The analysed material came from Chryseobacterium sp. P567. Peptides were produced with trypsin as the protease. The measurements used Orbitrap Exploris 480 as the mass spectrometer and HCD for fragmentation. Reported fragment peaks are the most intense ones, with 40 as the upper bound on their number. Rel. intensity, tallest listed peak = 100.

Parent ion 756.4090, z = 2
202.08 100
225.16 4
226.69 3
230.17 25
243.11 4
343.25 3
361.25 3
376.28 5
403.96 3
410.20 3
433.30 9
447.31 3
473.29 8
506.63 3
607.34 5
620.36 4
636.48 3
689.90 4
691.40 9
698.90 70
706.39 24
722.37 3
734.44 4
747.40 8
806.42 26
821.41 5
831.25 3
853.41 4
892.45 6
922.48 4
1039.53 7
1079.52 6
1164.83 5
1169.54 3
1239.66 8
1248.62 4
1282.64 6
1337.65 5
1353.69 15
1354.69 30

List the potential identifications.
1. DK[+229.1629]FADGSEGK[+229.1629]: 0.99

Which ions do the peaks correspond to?
y1 376.28 | y2 433.30 | y5 706.39 | y6 821.41 | y7 892.45 | y8 1039.53 | y9++ 698.90 | b2 473.29 | b3 620.36 | b4 691.40 | b5 806.42 | b8 1079.52 | y9-H2O++ 689.90 | p-H2O++ 747.40 | cleaved tag 230.17

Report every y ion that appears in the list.
y1, y2, y5, y6, y7, y8 and y9.